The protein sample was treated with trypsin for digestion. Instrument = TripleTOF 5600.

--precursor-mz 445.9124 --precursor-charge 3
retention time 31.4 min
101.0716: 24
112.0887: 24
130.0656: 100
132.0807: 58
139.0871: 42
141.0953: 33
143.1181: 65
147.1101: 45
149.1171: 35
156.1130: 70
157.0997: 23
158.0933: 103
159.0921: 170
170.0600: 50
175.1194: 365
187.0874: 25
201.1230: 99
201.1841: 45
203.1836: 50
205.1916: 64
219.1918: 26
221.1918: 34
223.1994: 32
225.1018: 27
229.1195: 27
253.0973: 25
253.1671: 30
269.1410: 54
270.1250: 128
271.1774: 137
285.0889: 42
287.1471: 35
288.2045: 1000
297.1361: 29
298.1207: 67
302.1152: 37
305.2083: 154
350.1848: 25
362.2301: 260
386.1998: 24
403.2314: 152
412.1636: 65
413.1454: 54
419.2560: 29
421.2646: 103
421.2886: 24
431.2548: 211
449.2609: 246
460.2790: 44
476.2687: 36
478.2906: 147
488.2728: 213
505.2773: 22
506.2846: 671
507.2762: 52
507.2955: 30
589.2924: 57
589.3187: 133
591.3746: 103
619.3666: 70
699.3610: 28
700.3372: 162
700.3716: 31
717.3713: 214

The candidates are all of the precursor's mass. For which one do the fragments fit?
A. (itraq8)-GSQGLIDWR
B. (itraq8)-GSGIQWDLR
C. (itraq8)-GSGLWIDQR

B, peptide (itraq8)-GSGIQWDLR. Matched b and y ions per candidate: 4 for A, 9 for B and 6 for C.

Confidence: secure
Peaks accounted for:
- 288.2045: y_2
- 506.2846: b_3
- 175.1194: y_1
- 362.2301: b_1
- 449.2609: b_2
- 717.3713: y_5
- 488.2728: b_3-H2O
- 431.2548: b_2-H2O
- 159.0921: imm W
- 700.3372: y_5-NH3
- 403.2314: y_3
- 478.2906: a_3
- 271.1774: y_2-NH3
- 589.3187: y_4
- 158.0933: y_1-NH3
- 591.3746: a_4
- 421.2646: a_2
- 201.1230: int(DL-CO)
- 619.3666: b_4
- 302.1152: int(WD)
- 699.3610: y_5-H2O
- 229.1195: int(DL)
- 350.1848: y_5-H2O++
- 112.0887: imm R-NH3
- 101.0716: imm Q
- 386.1998: y_3-NH3